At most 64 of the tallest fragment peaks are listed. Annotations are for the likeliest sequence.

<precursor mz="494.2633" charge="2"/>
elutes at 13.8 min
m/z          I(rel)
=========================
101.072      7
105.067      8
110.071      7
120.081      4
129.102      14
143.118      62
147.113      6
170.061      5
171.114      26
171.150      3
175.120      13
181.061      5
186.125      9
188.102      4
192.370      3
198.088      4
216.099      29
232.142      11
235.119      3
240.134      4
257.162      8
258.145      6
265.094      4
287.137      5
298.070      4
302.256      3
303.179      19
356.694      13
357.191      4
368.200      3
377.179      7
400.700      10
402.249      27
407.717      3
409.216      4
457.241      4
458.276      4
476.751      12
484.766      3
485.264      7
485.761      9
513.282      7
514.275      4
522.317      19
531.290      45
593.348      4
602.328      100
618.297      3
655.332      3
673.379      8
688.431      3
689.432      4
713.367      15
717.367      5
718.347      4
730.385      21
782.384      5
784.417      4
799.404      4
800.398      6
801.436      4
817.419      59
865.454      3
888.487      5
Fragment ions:
mz,ion
101.072,Imm-Q
143.118,a(2)+
171.114,b(2)+
175.120,y(1)+
188.102,SQ-CO internal
198.088,SQ-H2O internal
216.099,SQ internal
232.142,y(2)+
240.134,b(3)-H2O+
258.145,b(3)+
287.137,SQA internal
303.179,y(3)+
356.694,y(7)-H2O++
400.700,y(8)-NH3++
402.249,y(4)+
409.216,y(8)++
457.241,b(5)+
485.264,p-H2O++
513.282,y(5)-H2O+
531.290,y(5)+
602.328,y(6)+
713.367,y(7)-NH3+
730.385,y(7)+
799.404,y(8)-H2O+
800.398,y(8)-NH3+
817.419,y(8)+
Putative peptide: GLSQAEVAGR
How sure: 0.90
Other candidates: none
Modified residues: none | Elemental formula: C40H70N14O15 | Theoretical neutral mass: 986.5145 Da | Precursor error: -2.5 ppm | Share of listed intensity explained: 71% | Bonds covered: 8 of 9 | Observed mass: 986.512 Da | Residues whose order the peaks leave open: G1-L2

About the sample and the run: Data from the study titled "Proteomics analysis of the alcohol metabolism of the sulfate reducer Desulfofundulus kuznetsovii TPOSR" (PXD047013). The sample derives from Desulfofundulus sp. TPOSR. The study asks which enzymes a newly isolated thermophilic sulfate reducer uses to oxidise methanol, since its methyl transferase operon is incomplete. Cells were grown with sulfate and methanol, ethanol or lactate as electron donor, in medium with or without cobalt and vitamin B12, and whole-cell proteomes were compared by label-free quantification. Recorded for this sample: strain: TPOSR (DSM 110707); genome: GCF_011393055.1; material: cells; treatment: lactate (20 mM) as electron donor; time: mid-exponential phase. Proteolysis was carried out with trypsin. Mass spectrometer Orbitrap Exploris 480, fragmentation HCD.